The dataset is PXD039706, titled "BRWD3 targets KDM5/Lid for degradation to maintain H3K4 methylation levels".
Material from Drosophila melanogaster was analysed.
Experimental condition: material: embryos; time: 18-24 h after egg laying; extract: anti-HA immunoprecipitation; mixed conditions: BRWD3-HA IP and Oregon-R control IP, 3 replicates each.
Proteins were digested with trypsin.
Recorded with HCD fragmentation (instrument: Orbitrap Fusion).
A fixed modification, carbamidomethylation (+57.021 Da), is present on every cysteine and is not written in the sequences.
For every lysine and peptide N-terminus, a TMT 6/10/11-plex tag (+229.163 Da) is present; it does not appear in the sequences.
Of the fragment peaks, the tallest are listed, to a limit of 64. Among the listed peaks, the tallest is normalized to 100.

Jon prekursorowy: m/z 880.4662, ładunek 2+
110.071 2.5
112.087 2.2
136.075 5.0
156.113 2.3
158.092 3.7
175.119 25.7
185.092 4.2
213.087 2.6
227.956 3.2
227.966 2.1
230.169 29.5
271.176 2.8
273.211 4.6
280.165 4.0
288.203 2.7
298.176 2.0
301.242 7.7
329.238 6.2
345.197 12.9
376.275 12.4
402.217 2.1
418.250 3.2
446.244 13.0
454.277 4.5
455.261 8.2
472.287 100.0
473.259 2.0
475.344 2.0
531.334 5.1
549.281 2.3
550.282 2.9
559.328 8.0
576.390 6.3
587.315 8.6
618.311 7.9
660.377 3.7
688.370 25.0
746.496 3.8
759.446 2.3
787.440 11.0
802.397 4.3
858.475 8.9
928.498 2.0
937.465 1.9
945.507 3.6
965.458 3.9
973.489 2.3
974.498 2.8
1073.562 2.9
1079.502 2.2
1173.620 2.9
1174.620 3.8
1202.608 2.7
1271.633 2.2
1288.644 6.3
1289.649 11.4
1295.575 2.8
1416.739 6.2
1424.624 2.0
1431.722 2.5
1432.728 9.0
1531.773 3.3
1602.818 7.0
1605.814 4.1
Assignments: immonium R-NH3 at 112.087; y1-NH3+ at 158.092; y1+ at 175.119; int. PS at 185.092; int. DP at 213.087; cleaved tag at 230.169; y2-NH3+ at 271.176; int. PSL-H2O at 280.165; y2+ at 288.203; int. PSL at 298.176; b1+ at 345.197; a2+ at 418.250; b2+ at 446.244; y4-H2O+ at 454.277; y4-NH3+ at 455.261; y4+ at 472.287; a3+ at 531.334; b3+ at 559.328; y5+ at 587.315; a4+ at 660.377; b4+ at 688.370; a5+ at 759.446; b5+ at 787.440; b6+ at 858.475; b7+ at 945.507; y9+ at 973.489; y9+ isotope at 974.498; b9+ at 1173.620; b9+ isotope at 1174.620; b10+ at 1288.644
Putative peptide: DTIEVASLDDPSLR
How sure: 99%
PTMs: only the fixed ones
Theoretical neutral mass: 1758.9202 Da
Precursor mass error: -1.4 ppm
Matched intensity: 68%
Cleavages seen: 11 of 13
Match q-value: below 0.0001
Protein match: Nidogen (Ndg, A1Z877)
Position in protein: 1137-1150
Organism: Drosophila melanogaster
Measured neutral mass: 1758.918 Da
Residues the ladder does not order: L8-D9, P11-S12